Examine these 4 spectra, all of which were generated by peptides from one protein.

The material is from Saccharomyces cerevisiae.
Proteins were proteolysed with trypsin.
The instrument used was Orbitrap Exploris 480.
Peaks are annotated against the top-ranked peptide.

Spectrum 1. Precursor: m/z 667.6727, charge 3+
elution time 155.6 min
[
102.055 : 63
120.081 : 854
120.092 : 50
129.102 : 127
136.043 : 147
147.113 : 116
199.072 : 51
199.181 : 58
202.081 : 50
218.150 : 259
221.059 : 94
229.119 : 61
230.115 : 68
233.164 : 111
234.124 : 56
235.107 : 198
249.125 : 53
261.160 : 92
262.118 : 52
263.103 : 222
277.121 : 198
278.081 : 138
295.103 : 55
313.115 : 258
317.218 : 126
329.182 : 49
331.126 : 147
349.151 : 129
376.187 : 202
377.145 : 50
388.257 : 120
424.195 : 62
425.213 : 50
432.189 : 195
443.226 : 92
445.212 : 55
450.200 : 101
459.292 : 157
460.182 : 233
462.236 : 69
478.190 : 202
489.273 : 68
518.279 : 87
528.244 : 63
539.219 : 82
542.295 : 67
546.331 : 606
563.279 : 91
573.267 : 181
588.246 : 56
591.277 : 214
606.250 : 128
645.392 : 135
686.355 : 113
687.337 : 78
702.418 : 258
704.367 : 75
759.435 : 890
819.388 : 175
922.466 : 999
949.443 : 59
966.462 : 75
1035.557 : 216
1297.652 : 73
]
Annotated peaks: 147.11 [y1+ +K], 218.15 [y2+ +A], 317.22 [y3+ +V], 388.26 [y4+ +A], 459.29 [y5+ +A], 546.33 [y6+ +S], 645.39 [y7+ +V], 702.42 [y8+ +G], 759.44 [y9+ +G], 922.47 [y10+ +M(+31.99)], 1035.56 [y11+ +L], 518.28 [y11++], 1297.65 [y13+ +DF], 331.13 [b3+ +ESN], 478.19 [b4+ +F], 591.28 [b5+ +L], 704.37 [b6+ +I], 819.39 [b7+ +D], 966.46 [b8+ +F], 129.10 [y1-H2O+], 199.07 [b2-H2O+], 313.12 [b3-H2O+], 460.18 [b4-H2O+], 573.27 [b5-H2O+], 686.36 [b6-H2O+], 687.34 [b6-NH3+], 949.44 [b8-NH3+], 102.06 [a1+], 450.20 [a4+], 563.28 [a5+], 202.08 [SN internal], 221.06 [M(+31.99)G internal], 229.12 [ID internal], 230.12 [SAA internal], 233.16 [FL-CO internal], 234.12 [NF-CO internal], 235.11 [DF-CO internal], 249.13 [LM(+31.99)-CO internal], 261.16 [FL internal], 262.12 [NF internal], 263.10 [DF internal], 277.12 [LM(+31.99) internal], 278.08 [M(+31.99)GG internal], 329.18 [VSAA internal], 349.15 [SNF internal], 376.19 [IDF internal], 462.24 [SNFL internal], 489.27 [FLID internal], 539.22 [DFLM(+31.99) internal], 120.08 [F immonium]
Top candidate: ESNFLIDFLM(+31.99)GGVSAAVAK
Match probability: 90%

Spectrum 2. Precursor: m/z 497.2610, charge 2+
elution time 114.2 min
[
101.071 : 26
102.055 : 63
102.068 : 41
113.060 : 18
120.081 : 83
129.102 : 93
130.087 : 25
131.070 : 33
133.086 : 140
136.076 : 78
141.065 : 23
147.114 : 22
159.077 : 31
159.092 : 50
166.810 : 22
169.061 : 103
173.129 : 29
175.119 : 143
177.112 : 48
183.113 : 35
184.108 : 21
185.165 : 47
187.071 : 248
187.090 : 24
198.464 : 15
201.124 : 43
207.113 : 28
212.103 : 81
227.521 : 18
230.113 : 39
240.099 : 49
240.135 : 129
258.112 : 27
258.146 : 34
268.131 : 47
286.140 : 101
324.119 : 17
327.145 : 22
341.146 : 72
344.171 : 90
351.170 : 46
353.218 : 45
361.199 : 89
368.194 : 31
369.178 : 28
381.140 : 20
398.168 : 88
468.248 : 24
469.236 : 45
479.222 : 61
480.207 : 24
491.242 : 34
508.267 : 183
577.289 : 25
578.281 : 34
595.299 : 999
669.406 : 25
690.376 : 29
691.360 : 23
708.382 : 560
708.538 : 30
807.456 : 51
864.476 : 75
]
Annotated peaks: 175.12 [y1+ +R], 361.20 [y2+ +W], 508.27 [y3+ +F], 595.30 [y4+ +S], 708.38 [y5+ +I], 807.46 [y6+ +V], 864.48 [y7+ +G], 187.07 [b2+ +EG], 286.14 [b3+ +V], 344.17 [y2-NH3+], 491.24 [y3-NH3+], 577.29 [y4-H2O+], 690.38 [y5-H2O+], 691.36 [y5-NH3+], 169.06 [b2-H2O+], 268.13 [b3-H2O+], 468.25 [b5-H2O+], 102.06 [a1+], 159.08 [a2+], 258.15 [a3+], 173.13 [IS-CO internal], 183.11 [IS-H2O internal], 201.12 [IS internal], 120.08 [F immonium], 159.09 [W immonium]
Top candidate: EGVISFWR
Match probability: 99%

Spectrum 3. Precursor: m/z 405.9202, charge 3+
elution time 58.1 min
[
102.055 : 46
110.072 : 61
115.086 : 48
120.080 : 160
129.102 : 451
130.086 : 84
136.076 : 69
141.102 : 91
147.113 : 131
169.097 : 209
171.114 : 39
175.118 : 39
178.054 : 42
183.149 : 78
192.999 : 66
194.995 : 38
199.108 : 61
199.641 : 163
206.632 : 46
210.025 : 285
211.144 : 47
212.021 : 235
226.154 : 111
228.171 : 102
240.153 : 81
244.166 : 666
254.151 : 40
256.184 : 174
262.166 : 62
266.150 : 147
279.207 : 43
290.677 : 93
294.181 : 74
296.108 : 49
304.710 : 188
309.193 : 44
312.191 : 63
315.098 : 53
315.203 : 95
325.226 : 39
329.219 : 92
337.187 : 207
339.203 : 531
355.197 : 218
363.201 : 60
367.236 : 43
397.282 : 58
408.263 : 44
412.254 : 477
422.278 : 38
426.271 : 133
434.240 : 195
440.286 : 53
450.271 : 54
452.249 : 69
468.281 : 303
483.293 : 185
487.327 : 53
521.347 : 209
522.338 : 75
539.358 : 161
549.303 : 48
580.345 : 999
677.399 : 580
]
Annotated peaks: 147.11 [y1+ +K], 244.17 [y2+ +P], 315.20 [y3+ +A], 412.25 [y4+ +P], 206.63 [y4++], 483.29 [y5+ +A], 580.35 [y6+ +P], 290.68 [y6++], 677.40 [y7+ +P], 339.20 [y7++], 228.17 [b2+ +VK], 329.22 [b3+ +T], 426.27 [b4+ +P], 539.36 [b5+ +L], 367.24 [b7++ +PP], 129.10 [y1-H2O+], 130.09 [y1-NH3+], 226.15 [y2-H2O+], 211.14 [b2-NH3+], 312.19 [b3-NH3+], 408.26 [b4-H2O+], 521.35 [b5-H2O+], 141.10 [PA-CO internal], 169.10 [PA internal], 171.11 [TP-CO internal], 199.11 [TP internal], 266.15 [PPA internal], 337.19 [PAPA internal], 363.20 [PPAP internal], 434.24 [PPAPA internal], 440.29 [KTPL internal]
Top candidate: VKTPLPPAPAPK
Match probability: 99%

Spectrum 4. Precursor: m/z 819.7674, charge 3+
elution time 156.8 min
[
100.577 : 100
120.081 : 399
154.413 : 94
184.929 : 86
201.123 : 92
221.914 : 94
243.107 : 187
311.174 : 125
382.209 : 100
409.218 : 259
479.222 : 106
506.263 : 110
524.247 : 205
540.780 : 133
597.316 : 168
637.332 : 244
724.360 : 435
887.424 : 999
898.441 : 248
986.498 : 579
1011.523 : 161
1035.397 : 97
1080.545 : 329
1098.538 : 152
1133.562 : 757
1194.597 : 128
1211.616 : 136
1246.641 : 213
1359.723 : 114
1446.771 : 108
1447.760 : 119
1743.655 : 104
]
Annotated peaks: 409.22 [y3+ +YAR], 524.25 [y4+ +D], 637.33 [y5+ +L], 724.36 [y6+ +S], 887.42 [y7+ +Y], 986.50 [y8+ +V], 1133.56 [y9+ +F], 1246.64 [y10+ +L], 1359.72 [y11+ +L], 1446.77 [y12+ +S], 243.11 [b3+ +AGN], 898.44 [b12+], 1011.52 [b13+ +L], 1098.54 [b14+ +S], 1211.62 [b15+ +L], 1080.55 [b14-H2O+], 1194.60 [b15-NH3+], 201.12 [LS internal], 120.08 [F immonium]
Top candidate: AGNLASGGAAGALSLLFVYSLDYAR
Match probability: 99%

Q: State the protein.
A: ADP,ATP carrier protein 2 (PET9, P18239).

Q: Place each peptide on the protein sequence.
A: VKTPLPPAPAPK (7-18), ESNFLIDFLMGGVSAAVAK (20-38), EGVISFWR (81-88), AGNLASGGAAGALSLLFVYSLDYAR (128-152).

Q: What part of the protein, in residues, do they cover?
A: 64/318 residues (20%).